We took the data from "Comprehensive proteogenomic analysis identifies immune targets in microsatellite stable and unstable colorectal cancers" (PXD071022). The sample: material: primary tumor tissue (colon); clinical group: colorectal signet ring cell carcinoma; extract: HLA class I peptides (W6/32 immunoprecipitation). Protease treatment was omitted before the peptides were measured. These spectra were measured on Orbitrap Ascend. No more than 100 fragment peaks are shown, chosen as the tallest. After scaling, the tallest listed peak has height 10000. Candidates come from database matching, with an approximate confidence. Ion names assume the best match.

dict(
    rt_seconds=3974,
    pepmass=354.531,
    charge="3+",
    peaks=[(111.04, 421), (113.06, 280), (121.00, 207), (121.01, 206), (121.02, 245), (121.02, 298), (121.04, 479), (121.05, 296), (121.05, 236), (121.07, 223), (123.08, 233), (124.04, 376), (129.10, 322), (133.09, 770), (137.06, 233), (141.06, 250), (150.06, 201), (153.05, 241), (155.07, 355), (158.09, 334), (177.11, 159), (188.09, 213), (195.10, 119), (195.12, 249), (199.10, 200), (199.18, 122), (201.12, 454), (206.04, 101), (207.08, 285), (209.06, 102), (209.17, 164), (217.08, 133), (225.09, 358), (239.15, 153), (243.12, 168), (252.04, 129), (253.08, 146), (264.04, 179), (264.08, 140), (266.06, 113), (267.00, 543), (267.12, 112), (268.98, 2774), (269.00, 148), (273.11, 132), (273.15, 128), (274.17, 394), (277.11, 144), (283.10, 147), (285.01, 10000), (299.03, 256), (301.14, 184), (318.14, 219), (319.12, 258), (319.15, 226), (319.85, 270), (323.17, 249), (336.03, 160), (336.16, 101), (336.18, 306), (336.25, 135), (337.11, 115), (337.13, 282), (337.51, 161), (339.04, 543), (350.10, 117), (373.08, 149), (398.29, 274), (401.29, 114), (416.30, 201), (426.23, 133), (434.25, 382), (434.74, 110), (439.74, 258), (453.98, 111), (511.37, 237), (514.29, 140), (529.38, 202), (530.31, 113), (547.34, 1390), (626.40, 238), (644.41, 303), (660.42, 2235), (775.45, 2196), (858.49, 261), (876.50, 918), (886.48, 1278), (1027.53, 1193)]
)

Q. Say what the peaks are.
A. 150.06 [y1] | 434.25 [y3] | 547.34 [y4] | 274.17 [y4(2+)] | 660.42 [y5] | 775.45 [y6] | 876.50 [y7] | 530.31 [y4-NH3] | 858.49 [y7-H2O] | 158.09 [a2] | 398.29 [internal LRK] | 511.37 [internal LLRK]

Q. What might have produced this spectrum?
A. {"NATDLLRKM": "99%"}